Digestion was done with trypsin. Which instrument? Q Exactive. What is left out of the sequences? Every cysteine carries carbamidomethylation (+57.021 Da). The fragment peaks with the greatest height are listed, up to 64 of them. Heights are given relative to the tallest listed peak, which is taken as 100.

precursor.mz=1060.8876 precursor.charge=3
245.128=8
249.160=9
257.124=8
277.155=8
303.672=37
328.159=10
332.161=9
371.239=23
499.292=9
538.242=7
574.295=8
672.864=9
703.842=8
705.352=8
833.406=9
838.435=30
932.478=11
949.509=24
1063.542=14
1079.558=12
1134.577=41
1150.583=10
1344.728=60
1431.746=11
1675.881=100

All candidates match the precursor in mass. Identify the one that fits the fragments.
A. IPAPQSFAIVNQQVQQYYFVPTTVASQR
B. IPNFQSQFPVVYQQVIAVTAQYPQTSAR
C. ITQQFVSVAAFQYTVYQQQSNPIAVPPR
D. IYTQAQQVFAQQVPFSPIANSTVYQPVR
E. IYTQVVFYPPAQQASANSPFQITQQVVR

IYTQAQQVFAQQVPFSPIANSTVYQPVR, choice D. Ion types: b and y; matched: 1 for A, 0 for B, 0 for C, 16 for D and 1 for E.

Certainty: secure, 99%
Explained peaks:
y3 +PVR 371.239
y4 +Q 499.292
y8 949.509
y9 +N 1063.542
y10 +A 1134.577
y12 +PI 1344.728
y12^2+ 672.864
y13 +S 1431.746
y15 +PF 1675.881
y15^2+ 838.435
b2 +IY 277.155
b6 705.352
b7 +Q 833.406
b8 +V 932.478
b9 +F 1079.558
b10 +A 1150.583
a2 249.160
internal PF 245.128
internal QQ 257.124
internal QAQ 328.159
internal PFS 332.161